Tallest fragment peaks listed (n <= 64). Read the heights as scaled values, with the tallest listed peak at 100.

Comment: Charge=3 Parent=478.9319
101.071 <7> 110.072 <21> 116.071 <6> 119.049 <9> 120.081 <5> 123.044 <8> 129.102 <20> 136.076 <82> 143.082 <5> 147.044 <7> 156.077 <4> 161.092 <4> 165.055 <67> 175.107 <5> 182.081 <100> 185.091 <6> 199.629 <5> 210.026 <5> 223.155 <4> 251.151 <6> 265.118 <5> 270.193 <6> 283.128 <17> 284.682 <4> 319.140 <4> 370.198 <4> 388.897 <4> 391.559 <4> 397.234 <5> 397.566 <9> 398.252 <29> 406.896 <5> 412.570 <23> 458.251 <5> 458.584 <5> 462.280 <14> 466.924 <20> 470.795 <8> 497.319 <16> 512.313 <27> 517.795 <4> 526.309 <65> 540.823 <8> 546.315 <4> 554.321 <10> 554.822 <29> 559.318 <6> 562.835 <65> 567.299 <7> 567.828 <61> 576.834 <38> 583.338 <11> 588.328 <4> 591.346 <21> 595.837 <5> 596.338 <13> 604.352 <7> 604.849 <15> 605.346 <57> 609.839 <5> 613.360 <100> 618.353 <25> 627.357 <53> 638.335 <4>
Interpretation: RLQVAARAGQTTY
Conf.: confident, 99%
Alternatives: none
Modified residues: none | Elemental formula: C61H103N21O19 | Intensity explained: 44% | Bonds covered: 8 of 12 | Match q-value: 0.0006 | Peptide ends: one end was not made by the enzyme | Order taken from the database: R1-L2, A6-G9
Peaks accounted for: 182.081: y1 | 283.128: y2 | 270.193: b2 | 398.252: b3 | 199.629: b3²⁺ | 497.319: b4 | 284.682: b5²⁺ | 462.280: b9²⁺ | 526.309: b10²⁺ | 576.834: b11²⁺ | 627.357: b12²⁺ | 265.118: y2-H2O | 517.795: b10-NH3²⁺ | 567.828: b11-H2O²⁺ | 618.353: b12-H2O²⁺ | 143.082: AA internal | 101.071: Q immonium | 136.076: Y immonium

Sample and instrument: The sample originates from Homo sapiens. Sample details: material: prefrontal cortex, sarkosyl-insoluble filament extract; clinical group: FTLD-TDP type C; extract: sarkosyl-insoluble, chymotrypsin digest; fraction: 4. Cleavage enzyme: chymotrypsin. Fragmentation: HCD; instrument: Q Exactive Plus.